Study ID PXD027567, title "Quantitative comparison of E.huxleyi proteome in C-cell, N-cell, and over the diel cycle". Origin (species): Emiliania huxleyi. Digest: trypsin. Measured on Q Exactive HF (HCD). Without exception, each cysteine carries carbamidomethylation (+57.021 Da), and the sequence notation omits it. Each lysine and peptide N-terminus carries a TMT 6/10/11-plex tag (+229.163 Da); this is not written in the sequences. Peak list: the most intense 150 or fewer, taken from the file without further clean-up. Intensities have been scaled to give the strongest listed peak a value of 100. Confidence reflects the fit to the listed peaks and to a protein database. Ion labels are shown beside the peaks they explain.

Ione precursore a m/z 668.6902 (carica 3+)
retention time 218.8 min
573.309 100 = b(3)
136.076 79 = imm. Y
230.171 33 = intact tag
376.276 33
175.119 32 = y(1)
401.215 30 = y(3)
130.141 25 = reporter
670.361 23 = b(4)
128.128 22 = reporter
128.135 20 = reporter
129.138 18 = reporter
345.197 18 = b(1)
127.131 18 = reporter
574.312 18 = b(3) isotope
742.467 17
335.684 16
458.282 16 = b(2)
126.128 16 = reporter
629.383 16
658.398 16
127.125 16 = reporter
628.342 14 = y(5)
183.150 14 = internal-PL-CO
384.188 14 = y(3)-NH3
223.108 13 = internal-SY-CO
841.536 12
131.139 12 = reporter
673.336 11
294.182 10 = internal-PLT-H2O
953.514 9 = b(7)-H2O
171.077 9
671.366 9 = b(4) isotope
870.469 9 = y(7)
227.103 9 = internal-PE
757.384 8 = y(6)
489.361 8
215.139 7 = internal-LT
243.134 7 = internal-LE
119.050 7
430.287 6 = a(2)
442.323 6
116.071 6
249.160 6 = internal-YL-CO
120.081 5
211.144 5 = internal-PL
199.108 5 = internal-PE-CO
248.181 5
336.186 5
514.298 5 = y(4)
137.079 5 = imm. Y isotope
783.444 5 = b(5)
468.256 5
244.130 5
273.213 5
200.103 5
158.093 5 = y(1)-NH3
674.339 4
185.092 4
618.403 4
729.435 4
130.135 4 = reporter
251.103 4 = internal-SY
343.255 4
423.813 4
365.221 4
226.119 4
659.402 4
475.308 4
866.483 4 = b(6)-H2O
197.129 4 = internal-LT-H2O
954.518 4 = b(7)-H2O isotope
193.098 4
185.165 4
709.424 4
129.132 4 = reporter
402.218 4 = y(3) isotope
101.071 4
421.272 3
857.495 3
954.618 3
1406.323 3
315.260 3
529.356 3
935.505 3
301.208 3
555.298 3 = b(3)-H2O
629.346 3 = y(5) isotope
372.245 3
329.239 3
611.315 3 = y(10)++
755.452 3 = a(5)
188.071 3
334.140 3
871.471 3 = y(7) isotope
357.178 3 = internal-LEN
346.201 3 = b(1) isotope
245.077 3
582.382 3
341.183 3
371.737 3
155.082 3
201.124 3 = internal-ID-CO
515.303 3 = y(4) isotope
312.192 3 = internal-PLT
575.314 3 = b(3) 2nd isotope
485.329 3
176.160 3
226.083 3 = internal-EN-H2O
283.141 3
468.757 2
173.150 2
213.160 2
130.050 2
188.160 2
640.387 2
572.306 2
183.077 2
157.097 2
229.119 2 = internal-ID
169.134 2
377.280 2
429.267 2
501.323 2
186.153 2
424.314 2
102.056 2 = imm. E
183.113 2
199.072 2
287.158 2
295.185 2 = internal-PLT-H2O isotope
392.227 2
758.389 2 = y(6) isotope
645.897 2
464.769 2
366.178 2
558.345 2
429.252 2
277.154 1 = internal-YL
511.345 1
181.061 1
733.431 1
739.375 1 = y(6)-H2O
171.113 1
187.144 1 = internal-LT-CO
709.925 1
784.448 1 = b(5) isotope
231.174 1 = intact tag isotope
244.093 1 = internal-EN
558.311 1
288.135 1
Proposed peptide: DIDPLTSYLENLPER
Confidence: 0.99
Other candidates: -
Chemical formula: C86[13C]4H143N20[15N]O30 | Calculated monoisotopic mass: 2003.0414 Da | Mass error: +3.7 ppm | Matched intensity: 67% | Bond coverage: 11 of 14 | Observed mass: 2003.049 Da | Order taken from the database: T6-Y8, P13-E14
Probably mixed in: TLGGALVLVGYDEIK/3 at m/z 669.40, with y(1) 376.276, y(2) 489.361, b(3) 501.323, b(4) 558.345, y(3) 618.403, b(5) 629.383, y(4) 733.431, b(6) 742.467, b(7) 841.536, b(8) 954.618